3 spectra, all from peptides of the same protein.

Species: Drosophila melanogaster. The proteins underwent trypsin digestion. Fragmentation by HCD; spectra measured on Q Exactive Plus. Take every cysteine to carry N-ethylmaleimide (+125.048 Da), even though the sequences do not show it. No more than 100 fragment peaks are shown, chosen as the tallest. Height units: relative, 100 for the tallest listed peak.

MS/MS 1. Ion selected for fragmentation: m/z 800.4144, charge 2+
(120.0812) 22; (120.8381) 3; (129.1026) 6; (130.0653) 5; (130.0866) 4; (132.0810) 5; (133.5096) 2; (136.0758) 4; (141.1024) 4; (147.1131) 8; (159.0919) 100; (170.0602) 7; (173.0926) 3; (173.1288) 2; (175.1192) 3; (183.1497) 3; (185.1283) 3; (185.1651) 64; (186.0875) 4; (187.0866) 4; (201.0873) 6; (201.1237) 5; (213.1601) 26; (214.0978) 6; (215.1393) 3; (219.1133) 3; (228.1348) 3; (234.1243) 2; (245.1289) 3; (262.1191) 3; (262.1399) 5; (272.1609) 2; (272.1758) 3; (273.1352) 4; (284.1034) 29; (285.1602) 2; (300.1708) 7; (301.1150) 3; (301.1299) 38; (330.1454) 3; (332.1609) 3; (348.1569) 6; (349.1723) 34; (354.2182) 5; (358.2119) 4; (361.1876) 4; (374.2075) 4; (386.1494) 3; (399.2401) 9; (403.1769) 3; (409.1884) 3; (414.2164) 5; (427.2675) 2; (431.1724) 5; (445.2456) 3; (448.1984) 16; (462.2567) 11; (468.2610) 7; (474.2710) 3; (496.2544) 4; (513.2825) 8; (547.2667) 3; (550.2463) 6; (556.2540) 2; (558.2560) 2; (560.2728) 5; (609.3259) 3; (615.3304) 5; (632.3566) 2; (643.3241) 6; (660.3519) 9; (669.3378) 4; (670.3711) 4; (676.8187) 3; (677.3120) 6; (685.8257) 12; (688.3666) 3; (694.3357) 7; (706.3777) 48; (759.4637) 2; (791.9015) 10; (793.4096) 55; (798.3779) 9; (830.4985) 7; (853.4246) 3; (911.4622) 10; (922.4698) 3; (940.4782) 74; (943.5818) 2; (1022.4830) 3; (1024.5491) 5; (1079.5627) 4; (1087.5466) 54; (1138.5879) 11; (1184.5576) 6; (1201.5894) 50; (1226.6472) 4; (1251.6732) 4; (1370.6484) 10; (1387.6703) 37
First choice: VIWNFFSPFISDK
Reliability: 0.99
Close rivals: none found
Assignments: 159.0919 immonium W, 940.4782 y8, 185.1651 a2, 793.4096 y7, 1087.5466 y9, 1201.5894 y10, 706.3777 y6, 301.1299 internal-WN, 1387.6703 y11, 349.1723 y3, 213.1601 b2, 120.0812 immonium F, 448.1984 internal-WNF, 685.8257 y11-NH3++, 462.2567 y4, 791.9015 parent-NH3++, 1370.6484 y11-NH3, 660.3519 b5, 399.2401 b3, 147.1131 y1, 513.2825 b4, 694.3357 y11++, 300.1708 internal-IW, 129.1026 y1-H2O, 643.3241 b5-NH3, 1184.5576 y10-NH3, 262.1399 y2, 414.2164 internal-IWN, 201.1237 internal-IS, 560.2728 internal-PFISD, 273.1352 internal-WN-CO, 358.2119 internal-PFI, 496.2544 b4-NH3, 130.0866 y1-NH3, 332.1609 internal-FSP, 445.2456 internal-SPFI, 688.3666 y6-H2O, 409.1884 internal-NFF, 245.1289 internal-PF, 272.1758 internal-IW-CO, 262.1191 internal-NF, 922.4698 y8-H2O, 609.3259 y5, 173.1288 internal-IS-CO, 234.1243 internal-NF-CO, 632.3566 a5

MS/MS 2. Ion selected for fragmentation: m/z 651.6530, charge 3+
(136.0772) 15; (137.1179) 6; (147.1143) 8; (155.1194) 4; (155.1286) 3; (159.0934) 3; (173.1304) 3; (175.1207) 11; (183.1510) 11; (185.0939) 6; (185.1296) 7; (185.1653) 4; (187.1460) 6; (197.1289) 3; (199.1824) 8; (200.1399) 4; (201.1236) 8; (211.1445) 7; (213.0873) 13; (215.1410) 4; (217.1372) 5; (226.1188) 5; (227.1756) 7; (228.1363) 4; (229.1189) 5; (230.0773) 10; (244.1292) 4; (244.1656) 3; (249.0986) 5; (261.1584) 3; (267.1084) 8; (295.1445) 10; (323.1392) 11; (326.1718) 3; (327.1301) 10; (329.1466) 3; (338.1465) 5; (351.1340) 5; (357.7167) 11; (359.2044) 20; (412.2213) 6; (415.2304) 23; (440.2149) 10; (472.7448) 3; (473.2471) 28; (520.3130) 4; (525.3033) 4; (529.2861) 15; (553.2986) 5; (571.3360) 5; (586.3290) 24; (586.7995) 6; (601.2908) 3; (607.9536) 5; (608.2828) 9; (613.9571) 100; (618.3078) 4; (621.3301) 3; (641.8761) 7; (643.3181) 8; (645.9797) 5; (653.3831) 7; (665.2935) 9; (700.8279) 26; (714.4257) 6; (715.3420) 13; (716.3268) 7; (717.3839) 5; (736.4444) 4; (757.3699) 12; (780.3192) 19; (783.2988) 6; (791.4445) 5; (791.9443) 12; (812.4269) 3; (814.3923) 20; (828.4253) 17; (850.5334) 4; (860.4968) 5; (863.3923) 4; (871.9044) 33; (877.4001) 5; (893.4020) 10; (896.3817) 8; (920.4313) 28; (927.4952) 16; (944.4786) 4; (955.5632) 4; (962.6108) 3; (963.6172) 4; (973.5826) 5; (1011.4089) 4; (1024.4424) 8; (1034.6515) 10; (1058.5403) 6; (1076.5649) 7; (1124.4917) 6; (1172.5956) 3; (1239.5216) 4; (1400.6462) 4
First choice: LPDNICDLDDKLNPSR
Reliability: 0.99
Close rivals: none found
Assignments: 613.9571 y15+++, 871.9044 y14++, 920.4313 y15++, 473.2471 y4, 700.8279 y11++, 586.3290 y5, 415.2304 y7++, 359.2044 y3, 814.3923 y13++, 529.2861 y9++, 757.3699 y12++, 175.1207 y1, 183.1510 a2, 357.7167 y6++, 327.1301 internal-PDN, 440.2149 b4, 896.3817 b7, 211.1445 b2, 714.4257 y6, 1124.4917 b9, 783.2988 internal-PDNICD, 412.2213 a4, 586.7995 y10++, 553.2986 b5, 645.9797 parent-NH3+++, 944.4786 y8, 863.3923 y14-NH3++, 1400.6462 y11, 525.3033 a5, 1239.5216 b10, 812.4269 y7-NH3, 326.1718 b3, 472.7448 y8++, 1172.5956 y10

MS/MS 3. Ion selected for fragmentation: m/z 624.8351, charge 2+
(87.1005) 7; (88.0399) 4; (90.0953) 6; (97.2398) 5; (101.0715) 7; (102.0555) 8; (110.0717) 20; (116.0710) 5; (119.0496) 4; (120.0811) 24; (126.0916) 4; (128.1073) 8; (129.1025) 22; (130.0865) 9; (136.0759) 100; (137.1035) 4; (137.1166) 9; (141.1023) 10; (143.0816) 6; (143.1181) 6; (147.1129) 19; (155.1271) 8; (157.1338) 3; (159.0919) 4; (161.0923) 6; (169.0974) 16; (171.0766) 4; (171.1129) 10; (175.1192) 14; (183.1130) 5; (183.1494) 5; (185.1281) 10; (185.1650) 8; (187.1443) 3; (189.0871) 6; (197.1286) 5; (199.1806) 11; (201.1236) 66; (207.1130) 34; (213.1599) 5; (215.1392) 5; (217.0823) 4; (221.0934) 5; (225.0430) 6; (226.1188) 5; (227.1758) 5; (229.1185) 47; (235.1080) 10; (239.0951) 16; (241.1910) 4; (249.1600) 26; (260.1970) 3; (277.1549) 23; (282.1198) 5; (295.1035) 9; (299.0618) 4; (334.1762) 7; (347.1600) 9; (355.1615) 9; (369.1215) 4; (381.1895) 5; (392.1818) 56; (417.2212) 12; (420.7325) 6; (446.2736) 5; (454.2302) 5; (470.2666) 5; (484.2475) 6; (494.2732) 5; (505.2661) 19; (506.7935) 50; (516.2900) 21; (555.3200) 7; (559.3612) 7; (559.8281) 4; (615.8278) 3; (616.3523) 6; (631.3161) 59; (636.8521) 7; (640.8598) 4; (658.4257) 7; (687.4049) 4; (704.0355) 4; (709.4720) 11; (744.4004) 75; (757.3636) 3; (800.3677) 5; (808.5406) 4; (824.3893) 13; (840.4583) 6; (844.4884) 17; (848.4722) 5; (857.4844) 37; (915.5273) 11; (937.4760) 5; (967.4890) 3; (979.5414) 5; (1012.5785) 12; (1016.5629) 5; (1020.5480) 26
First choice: DIYLIDVNQR
Reliability: 0.99
Close rivals: none found
Assignments: 136.0759 immonium Y, 744.4004 y6, 201.1236 a2, 631.3161 y5, 392.1818 b3, 229.1185 b2, 857.4844 y7, 1020.5480 y8, 249.1600 internal-IY-CO, 277.1549 internal-IY, 516.2900 y4, 505.2661 b4, 175.1192 y1, 417.2212 y3, 199.1806 internal-LI-CO, 101.0715 immonium Q, 420.7325 y7-NH3++, 840.4583 y7-NH3, 227.1758 internal-LI, 88.0399 a1, 615.8278 parent-H2O++

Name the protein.
Rho GTPase-activating protein 68F (RhoGAP68F, Q9VTU3).

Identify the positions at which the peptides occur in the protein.
VIWNFFSPFISDK (195-207), LPDNICDLDDKLNPSR (232-247), DIYLIDVNQR (462-471).

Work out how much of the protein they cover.
39 of 476 residues, which is 8%.